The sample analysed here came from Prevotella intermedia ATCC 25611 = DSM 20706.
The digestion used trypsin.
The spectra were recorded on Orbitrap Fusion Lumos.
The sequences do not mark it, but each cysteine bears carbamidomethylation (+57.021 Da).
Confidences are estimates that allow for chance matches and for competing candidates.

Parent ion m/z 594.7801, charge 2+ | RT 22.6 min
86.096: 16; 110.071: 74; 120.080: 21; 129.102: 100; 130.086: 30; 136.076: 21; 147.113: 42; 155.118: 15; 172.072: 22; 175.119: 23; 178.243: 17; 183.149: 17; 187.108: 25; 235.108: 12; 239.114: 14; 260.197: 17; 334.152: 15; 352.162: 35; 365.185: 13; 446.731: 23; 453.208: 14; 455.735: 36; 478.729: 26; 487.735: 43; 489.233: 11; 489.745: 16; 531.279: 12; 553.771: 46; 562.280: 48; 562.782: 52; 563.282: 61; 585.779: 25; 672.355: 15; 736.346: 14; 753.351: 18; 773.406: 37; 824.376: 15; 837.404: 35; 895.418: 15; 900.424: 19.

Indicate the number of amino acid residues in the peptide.
Its length is 10 residues.

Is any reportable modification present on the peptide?
Yes, list oxidation on M9.

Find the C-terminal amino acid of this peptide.
It is lysine (K).

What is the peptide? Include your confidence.
1) DVHTLEEAM[Oxidation]K - 0.99

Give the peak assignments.
ion	m/z
immonium L/I	86.10
immonium H	110.07
y(1)-H2O	129.10
y(1)-NH3	130.09
y(1)	147.11
a(2)	187.11
b(3)-H2O	334.15
b(3)	352.16
y(3)	365.19
b(4)	453.21
y(8)-CH4SO 2+	455.74
y(8)-H2O 2+	478.73
y(8) 2+	487.74
precursor-CH4SO 2+	562.78
precursor-CH4SO 2+ 13C	563.28
precursor-H2O 2+	585.78
y(6)-CH4SO	672.36
y(6)	736.35
y(7)-CH4SO	773.41
b(7)	824.38
y(7)	837.40
b(8)	895.42